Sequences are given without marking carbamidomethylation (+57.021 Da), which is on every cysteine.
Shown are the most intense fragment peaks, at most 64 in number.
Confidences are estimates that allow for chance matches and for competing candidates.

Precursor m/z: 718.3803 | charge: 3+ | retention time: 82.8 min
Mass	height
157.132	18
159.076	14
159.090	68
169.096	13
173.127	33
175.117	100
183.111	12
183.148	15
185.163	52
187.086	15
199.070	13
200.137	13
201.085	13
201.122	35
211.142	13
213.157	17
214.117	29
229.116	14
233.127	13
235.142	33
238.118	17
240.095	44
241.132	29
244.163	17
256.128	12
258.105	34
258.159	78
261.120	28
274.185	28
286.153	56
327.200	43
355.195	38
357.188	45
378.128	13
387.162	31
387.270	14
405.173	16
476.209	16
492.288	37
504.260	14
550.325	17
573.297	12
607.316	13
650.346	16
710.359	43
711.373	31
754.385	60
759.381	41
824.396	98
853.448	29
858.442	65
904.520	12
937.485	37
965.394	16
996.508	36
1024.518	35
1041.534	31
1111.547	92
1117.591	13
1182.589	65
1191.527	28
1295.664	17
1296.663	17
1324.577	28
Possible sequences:
1) WVAFPSAVIASSLNCYIVR, 0.99
Mods: only the fixed ones
Theoretical neutral mass: 2152.1139 Da
Taxon: Phaeodactylum tricornutum
Ions assigned: 175.12 = y1, 274.19 = y2, 387.27 = y3, 550.33 = y4, 710.36 = y5, 824.40 = y6, 937.49 = y7, 1024.52 = y8, 1111.55 = y9, 1182.59 = y10, 1295.66 = y11, 286.15 = b2, 357.19 = b3, 504.26 = b4, 759.38 = b7, 858.44 = b8, 258.16 = a2, 159.08 = internal SA, 173.13 = internal SL-CO, 183.11 = internal SL-H2O, 185.16 = internal VI-CO, 201.12 = internal SL, 213.16 = internal VI, 238.12 = internal PSA-H2O, 256.13 = internal PSA, 355.20 = internal PSAV, 159.09 = imm(W), 1296.66 = y11 M+1

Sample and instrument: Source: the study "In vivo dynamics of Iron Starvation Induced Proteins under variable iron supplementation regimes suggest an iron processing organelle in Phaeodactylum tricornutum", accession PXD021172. Sample: Phaeodactylum tricornutum. Sample conditions: material: cells. The proteins had been digested by trypsin. Mass spectrometer: Q Exactive Plus.